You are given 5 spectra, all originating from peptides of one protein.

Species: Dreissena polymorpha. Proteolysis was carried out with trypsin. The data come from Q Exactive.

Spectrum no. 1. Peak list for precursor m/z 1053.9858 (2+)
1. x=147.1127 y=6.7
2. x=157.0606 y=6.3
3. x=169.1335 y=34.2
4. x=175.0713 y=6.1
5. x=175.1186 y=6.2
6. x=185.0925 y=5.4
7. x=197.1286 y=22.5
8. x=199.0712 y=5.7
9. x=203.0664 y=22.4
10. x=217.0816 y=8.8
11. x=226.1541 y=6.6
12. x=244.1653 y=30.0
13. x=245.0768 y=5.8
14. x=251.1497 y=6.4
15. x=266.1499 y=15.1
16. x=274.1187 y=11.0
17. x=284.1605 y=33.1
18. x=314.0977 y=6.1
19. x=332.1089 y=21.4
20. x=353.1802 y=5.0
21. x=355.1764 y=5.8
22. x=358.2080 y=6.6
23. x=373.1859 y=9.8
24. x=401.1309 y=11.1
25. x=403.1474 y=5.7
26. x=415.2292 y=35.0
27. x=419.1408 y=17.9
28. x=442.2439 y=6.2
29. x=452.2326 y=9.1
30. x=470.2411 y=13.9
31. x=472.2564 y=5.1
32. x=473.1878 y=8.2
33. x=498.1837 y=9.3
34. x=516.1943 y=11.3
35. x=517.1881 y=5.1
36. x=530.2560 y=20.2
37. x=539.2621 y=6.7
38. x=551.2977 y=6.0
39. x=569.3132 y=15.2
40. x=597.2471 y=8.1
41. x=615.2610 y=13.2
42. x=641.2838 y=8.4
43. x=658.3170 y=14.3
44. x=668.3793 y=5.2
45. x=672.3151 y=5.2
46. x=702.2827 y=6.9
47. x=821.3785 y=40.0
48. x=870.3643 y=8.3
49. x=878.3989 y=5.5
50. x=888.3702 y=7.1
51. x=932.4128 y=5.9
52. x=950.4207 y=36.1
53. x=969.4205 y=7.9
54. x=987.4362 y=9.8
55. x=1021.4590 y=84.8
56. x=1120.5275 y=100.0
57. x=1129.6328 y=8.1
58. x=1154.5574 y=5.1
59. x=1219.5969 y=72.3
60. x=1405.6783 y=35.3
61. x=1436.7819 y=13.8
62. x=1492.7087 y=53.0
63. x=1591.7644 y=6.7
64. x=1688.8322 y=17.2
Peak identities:
- y1, 147.11
- y2, 244.17
- y3, 358.21
- y4, 415.23
- y5, 530.26
- y6, 658.32
- y7, 821.38
- y8, 950.42
- y9, 1021.46
- y10, 1120.53
- y11, 1219.60
- y12, 1405.68
- y13, 1492.71
- y14, 1591.76
- y15, 1688.83
- b2, 203.07
- b3, 332.11
- b4, 419.14
- b5, 516.19
- b6, 615.26
- b8, 888.37
- b9, 987.44
- y2-H2O, 226.15
- y6-NH3, 641.28
- y8-H2O, 932.41
- b3-H2O, 314.10
- b4-H2O, 401.13
- b5-H2O, 498.18
- b6-H2O, 597.25
- b8-H2O, 870.36
- a2, 175.07
- int PV-CO, 169.13
- int SP, 185.09
- int PV, 197.13
- int ES-H2O, 199.07
- int ES, 217.08
- int DE, 245.08
- int SPV-H2O, 266.15
- int SW, 274.12
- int SPV, 284.16
- int VSW-H2O, 355.18
- int VSW, 373.19
- int PVSW, 470.24
- int VSWV, 472.26
- int PVSWVV, 668.38
Proposed peptide: SDESPVSWVVAEYQDGNPK, probability 99%

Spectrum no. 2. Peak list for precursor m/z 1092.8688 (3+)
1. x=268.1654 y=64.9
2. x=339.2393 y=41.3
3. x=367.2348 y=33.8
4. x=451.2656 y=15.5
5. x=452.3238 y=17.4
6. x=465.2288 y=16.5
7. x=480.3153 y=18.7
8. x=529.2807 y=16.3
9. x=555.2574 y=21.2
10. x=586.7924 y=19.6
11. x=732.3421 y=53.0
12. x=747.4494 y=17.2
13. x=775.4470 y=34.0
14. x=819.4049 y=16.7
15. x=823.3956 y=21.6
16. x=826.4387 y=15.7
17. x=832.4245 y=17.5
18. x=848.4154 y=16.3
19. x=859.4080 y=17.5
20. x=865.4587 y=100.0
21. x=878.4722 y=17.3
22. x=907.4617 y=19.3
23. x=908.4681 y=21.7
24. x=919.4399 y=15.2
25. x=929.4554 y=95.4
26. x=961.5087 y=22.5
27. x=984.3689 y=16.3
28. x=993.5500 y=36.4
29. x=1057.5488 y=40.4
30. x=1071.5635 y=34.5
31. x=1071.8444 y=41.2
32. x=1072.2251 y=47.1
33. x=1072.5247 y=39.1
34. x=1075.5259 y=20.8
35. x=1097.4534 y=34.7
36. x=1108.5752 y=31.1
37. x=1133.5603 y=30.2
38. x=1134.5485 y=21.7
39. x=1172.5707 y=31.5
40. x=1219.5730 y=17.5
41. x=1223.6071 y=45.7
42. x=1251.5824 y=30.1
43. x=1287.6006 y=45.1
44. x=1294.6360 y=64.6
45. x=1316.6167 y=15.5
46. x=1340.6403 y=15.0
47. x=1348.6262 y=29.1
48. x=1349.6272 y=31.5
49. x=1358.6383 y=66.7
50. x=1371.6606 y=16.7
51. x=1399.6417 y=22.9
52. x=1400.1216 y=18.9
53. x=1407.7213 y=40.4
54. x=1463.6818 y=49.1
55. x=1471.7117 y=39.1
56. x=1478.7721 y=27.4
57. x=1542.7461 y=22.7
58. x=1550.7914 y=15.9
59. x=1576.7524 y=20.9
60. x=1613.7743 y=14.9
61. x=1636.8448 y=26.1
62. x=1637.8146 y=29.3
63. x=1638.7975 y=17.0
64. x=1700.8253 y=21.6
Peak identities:
- y3, 451.27
- y7, 929.46
- y7^2, 465.23
- y8, 1057.55
- y8^2, 529.28
- y9, 1172.57
- y9^2, 586.79
- y10, 1287.60
- y11, 1358.64
- y12, 1471.71
- y13, 1542.75
- y14, 1613.77
- y15, 1700.83
- y16^2, 907.46
- y19^2, 1072.52
- y23^2, 1251.58
- b3, 268.17
- b4, 367.23
- b5, 480.32
- b8, 775.45
- b10, 961.51
- b12, 1133.56
- b14, 1348.63
- b15, 1463.68
- b15^2, 732.34
- b16, 1576.75
- y7-CH4SO, 865.46
- y8-CH4SO, 993.55
- y9-CH4SO, 1108.58
- y10-CH4SO, 1223.61
- y11-CH4SO, 1294.64
- y11-H2O, 1340.64
- y12-CH4SO, 1407.72
- y23-CH4SO^2, 1219.57
- b17-H2O^2, 823.40
- b18-NH3^2, 859.41
- a4, 339.24
- a5, 452.32
- a8, 747.45
- parent^2, 1638.80
- b14 isotope, 1349.63
Proposed peptide: GPLVLTGHGEGDSQDISAALADDKPM[+15.9949]YALYR, probability 99%

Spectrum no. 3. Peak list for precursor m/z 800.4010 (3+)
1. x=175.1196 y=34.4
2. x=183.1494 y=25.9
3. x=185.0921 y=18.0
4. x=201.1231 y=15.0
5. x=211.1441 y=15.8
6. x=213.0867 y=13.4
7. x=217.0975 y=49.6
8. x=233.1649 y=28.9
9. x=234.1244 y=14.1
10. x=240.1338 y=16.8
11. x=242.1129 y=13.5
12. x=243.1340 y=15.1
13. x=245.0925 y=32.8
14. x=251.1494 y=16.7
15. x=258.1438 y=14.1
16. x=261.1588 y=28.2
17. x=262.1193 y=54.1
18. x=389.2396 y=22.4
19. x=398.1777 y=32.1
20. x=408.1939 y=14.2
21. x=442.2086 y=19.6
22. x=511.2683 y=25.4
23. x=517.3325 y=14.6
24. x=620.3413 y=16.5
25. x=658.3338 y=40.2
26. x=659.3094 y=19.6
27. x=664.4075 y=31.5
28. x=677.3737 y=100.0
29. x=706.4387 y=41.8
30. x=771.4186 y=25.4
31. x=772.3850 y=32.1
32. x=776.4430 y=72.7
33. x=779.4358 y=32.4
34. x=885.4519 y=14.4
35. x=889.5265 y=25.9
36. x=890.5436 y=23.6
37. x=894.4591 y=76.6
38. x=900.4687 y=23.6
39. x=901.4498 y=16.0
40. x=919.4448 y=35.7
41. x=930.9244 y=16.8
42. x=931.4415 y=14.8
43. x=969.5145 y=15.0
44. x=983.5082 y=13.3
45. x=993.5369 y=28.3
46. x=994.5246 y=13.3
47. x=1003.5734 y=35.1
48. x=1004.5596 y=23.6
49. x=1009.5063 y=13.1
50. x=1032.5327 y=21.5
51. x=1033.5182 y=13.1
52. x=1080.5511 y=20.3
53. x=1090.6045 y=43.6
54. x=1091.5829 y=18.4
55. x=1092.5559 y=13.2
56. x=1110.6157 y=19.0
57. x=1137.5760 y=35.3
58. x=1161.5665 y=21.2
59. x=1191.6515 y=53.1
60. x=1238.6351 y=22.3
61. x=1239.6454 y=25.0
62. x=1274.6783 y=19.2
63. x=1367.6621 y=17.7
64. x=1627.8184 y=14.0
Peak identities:
- y3, 389.24
- y4, 517.33
- y5, 664.41
- y6, 779.44
- y7, 894.46
- y8, 993.54
- y9, 1080.55
- y10, 1137.58
- y11, 1238.64
- y12, 1367.66
- y14, 1627.82
- b2, 262.12
- b6, 772.39
- b7, 919.44
- b8, 1032.53
- b9, 1161.57
- y2-H2O, 258.14
- b2-NH3, 245.09
- b7-H2O, 901.45
- a2, 234.12
- int PYHL, 511.27
- int PYHLF, 658.33
- int PYHLFI, 771.42
- y11 isotope, 1239.65
Proposed peptide: FNPYHLFIETGSVDDFKIEK, probability 99%

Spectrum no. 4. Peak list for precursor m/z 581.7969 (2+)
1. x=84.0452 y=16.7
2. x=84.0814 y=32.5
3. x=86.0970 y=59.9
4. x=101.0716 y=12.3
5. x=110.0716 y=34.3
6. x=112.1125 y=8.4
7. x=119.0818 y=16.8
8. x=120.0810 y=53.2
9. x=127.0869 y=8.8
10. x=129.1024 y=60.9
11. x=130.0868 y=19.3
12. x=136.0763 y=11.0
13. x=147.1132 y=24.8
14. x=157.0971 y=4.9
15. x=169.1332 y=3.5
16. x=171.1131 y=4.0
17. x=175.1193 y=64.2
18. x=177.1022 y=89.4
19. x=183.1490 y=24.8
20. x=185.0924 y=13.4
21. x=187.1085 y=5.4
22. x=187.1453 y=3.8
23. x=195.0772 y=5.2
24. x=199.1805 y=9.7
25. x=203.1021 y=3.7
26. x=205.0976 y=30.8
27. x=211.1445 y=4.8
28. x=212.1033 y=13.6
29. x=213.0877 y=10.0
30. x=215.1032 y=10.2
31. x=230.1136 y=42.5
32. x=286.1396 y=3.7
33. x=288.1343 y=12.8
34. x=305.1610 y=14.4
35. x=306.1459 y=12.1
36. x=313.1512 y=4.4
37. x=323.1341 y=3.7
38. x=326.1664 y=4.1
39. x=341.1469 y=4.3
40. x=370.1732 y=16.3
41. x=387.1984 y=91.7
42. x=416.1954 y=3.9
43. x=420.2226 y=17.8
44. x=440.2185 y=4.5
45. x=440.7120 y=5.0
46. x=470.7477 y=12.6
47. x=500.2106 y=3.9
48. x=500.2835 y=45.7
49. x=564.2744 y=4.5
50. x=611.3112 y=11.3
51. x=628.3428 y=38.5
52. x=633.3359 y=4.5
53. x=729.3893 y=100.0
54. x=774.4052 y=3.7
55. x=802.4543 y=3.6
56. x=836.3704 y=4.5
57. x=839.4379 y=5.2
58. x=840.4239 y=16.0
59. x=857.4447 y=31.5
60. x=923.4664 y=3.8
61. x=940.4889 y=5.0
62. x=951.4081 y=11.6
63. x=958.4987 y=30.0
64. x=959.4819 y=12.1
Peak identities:
- y1, 175.12
- y3, 387.20
- y4, 500.28
- y5, 628.34
- y6, 729.39
- y7, 857.44
- y8, 958.50
- b2, 205.10
- b3, 306.15
- y3-NH3, 370.17
- y5-NH3, 611.31
- y7-H2O, 839.44
- y7-NH3, 840.42
- y7-H2O^2, 420.22
- y8-H2O, 940.49
- y8-H2O^2, 470.75
- b3-H2O, 288.13
- b4-H2O, 416.20
- a2, 177.10
- int LP-CO, 183.15
- int PD-CO, 185.09
- int LP, 211.14
- int TQ-H2O, 212.10
- int PD, 213.09
- int TQ, 230.11
- imm. Q-NH3, 84.05
- imm. L/I, 86.10
- imm. Q, 101.07
- imm. F, 120.08
Proposed peptide: GFTQTQLPDR, probability 99%

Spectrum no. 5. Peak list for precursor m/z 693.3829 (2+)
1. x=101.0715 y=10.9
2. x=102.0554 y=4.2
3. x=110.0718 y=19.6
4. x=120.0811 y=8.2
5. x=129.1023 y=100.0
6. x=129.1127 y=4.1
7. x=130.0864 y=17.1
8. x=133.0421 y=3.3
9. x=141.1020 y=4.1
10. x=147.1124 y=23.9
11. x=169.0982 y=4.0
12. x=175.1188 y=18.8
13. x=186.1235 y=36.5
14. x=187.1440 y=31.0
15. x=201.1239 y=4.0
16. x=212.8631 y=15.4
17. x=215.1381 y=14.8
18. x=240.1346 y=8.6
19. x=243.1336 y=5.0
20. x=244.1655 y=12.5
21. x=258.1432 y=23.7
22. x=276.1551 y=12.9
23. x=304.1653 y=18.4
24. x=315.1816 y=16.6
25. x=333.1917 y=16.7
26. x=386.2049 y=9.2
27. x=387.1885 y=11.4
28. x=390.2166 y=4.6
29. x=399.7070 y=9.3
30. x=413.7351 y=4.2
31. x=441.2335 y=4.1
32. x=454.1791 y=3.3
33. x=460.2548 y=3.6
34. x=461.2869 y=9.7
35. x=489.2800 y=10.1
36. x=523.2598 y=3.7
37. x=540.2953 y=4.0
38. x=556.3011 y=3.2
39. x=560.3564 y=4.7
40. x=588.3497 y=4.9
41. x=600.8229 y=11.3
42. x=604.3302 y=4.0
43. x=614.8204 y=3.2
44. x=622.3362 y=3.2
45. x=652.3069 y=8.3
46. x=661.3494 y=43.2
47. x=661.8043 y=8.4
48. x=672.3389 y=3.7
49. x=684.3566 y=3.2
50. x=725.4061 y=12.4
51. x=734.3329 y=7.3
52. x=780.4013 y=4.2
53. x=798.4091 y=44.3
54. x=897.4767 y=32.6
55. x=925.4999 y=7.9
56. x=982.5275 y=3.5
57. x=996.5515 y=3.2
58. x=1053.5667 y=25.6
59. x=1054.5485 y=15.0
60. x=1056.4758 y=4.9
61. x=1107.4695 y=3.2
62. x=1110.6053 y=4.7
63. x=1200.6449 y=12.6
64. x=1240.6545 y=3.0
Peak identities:
- y1, 147.11
- y2, 276.16
- y5, 604.33
- y6, 661.35
- y7, 798.41
- y7^2, 399.71
- y8, 897.48
- y9, 996.55
- y10, 1053.57
- y11, 1200.64
- y11^2, 600.82
- b2, 186.12
- b3, 333.19
- b4, 390.22
- b5, 489.28
- b6, 588.35
- b7, 725.41
- b11, 1110.61
- y1-H2O, 129.10
- y1-NH3, 130.09
- y2-H2O, 258.14
- y3-H2O, 386.20
- y3-NH3, 387.19
- y7-H2O, 780.40
- b2-NH3, 169.10
- b3-H2O, 315.18
- a5, 461.29
- a6, 560.36
- int SI, 201.12
- int FGV, 304.17
- imm. Q, 101.07
- imm. E, 102.06
- imm. H, 110.07
- imm. F, 120.08
Proposed peptide: GKFGVVHGSIQEK, probability 99%

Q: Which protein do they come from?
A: Coactosin-like protein (DPMN_149713, A0A9D4J1C8).

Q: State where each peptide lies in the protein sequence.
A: GKFGVVHGSIQEK (98-110), FNPYHLFIETGSVDDFKIEK (111-130), GFTQTQLPDR (156-165), SDESPVSWVVAEYQDGNPK (197-215), GPLVLTGHGEGDSQDISAALADDKPMYALYR (216-246).

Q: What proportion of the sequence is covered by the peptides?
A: 93 of 323 residues, which is 29%.